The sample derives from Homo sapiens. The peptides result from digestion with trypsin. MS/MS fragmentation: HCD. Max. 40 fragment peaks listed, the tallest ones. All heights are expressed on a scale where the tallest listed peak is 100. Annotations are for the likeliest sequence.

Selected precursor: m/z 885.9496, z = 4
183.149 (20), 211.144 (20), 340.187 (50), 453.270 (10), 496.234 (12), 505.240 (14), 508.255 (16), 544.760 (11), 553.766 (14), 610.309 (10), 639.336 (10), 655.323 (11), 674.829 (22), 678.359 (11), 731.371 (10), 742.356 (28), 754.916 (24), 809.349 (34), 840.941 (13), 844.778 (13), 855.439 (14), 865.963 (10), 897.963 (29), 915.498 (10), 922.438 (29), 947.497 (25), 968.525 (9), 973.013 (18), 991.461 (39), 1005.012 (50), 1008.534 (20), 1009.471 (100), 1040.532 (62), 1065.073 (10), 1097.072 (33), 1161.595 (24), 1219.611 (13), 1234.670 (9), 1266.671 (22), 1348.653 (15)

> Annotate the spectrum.
508.255 → y4
655.323 → y5 +F
742.356 → y6 +S
855.439 → y7 +L
968.525 → y8 +L
754.916 → y13 2+
840.941 → y15 2+ +GD
897.963 → y16 2+ +N
947.497 → y17 2+ +V
1005.012 → y18 2+ +D
1040.532 → y19 2+ +A
1097.072 → y20 2+ +L
1161.595 → y21 2+ +E
1266.671 → y23 2+ +PL
844.778 → y23 3+
809.349 → b9
922.438 → b10 +L
1009.471 → b11 +S
505.240 → b11 2+
553.766 → b12 2+ +P
1219.611 → b13 +L
610.309 → b13 2+
1348.653 → b14 +E
674.829 → b14 2+
731.371 → b15 2+ +L
678.359 → y6-CH4SO
865.963 → y16-CH4SO 2+
915.498 → y17-CH4SO 2+
973.013 → y18-CH4SO 2+
1008.534 → y19-CH4SO 2+
1065.073 → y20-CH4SO 2+
1234.670 → y23-CH4SO 2+
991.461 → b11-H2O
496.234 → b11-H2O 2+
544.760 → b12-H2O 2+
183.149 → int(PL-CO)
211.144 → int(PL)
340.187 → int(PLE)
453.270 → int(PLEL)
639.336 → int(PLELAD)

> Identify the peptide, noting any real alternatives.
1) HLGSQGGGDLSPLELADVNGDGLRDVLLSFVM[+15.9949]SR, 0.99

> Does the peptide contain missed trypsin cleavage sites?
missed=1; after R24.